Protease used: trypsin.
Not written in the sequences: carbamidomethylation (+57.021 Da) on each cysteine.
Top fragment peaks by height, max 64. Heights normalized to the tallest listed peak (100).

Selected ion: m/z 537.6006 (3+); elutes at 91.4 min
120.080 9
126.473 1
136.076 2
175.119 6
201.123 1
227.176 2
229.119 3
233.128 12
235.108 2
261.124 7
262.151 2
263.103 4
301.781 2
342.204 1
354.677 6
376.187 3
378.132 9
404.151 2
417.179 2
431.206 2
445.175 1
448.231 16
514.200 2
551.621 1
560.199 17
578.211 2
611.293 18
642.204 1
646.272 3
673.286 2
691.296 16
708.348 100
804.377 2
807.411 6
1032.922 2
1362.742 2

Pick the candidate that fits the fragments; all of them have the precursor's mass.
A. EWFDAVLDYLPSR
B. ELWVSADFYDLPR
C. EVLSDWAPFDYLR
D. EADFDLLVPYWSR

D fits best. For the b and y ions, the match counts are 2 for A, 1 for B, 3 for C and 10 for D.

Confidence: 0.99
Matched peaks:
* 120.08 = F immonium
* 136.08 = Y immonium
* 175.12 = y1
* 201.12 = int DL-CO
* 227.18 = int LL
* 229.12 = int DL
* 233.13 = int PY-CO
* 235.11 = int DF-CO
* 261.12 = int PY
* 262.15 = y2
* 263.10 = int DF
* 342.20 = int DLL
* 354.68 = y5++
* 376.19 = int FDL
* 378.13 = int DFD
* 431.21 = y3-NH3
* 445.18 = b4-H2O
* 448.23 = y3
* 560.20 = b5-H2O
* 578.21 = b5
* 611.29 = y4
* 673.29 = b6-H2O
* 691.30 = b6
* 708.35 = y5
* 804.38 = b7
* 807.41 = y6